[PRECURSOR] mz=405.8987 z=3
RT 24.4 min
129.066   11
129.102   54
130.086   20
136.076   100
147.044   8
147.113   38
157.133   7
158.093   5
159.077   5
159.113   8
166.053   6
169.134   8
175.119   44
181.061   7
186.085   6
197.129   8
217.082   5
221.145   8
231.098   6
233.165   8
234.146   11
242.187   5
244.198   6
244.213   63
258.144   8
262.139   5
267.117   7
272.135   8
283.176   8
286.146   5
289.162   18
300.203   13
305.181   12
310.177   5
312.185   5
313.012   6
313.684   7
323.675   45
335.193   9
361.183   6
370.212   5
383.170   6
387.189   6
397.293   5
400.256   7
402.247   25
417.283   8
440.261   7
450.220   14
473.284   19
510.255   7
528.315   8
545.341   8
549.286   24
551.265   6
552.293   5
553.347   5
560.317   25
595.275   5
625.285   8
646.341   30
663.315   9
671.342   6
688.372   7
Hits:
* KLSAQQSAINR | 0.99
Modifications: none; Elemental formula: C50H90N18O17; Monoisotopic mass: 1214.6731 Da; Error: +0.9 ppm; Intensity explained: 20%; Bond coverage: 8 of 10; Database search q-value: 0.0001; Organism: Entamoeba histolytica; Measured neutral mass: 1214.674 Da
Ion assignments:
- 158.093: y1-NH3
- 175.119: y1
- 242.187: b2
- 272.135: y2-NH3
- 289.162: y2
- 400.256: b4
- 402.247: y3
- 473.284: y4
- 528.315: b5
- 560.317: y5
- 671.342: y6-NH3
- 688.372: y6

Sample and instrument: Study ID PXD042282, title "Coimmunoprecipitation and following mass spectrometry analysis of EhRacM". The sample was obtained from Entamoeba histolytica HM-1:IMSS. Conditions of this sample: strain: HM-1:IMSS; material: trophozoites; genotype: empty vector (pEhEx-HA mock); treatment: DSP crosslinking; medium: BIS medium; extract: anti-HA co-immunoprecipitation eluate. Proteins were proteolysed with trypsin. Acquired on Orbitrap Fusion Lumos.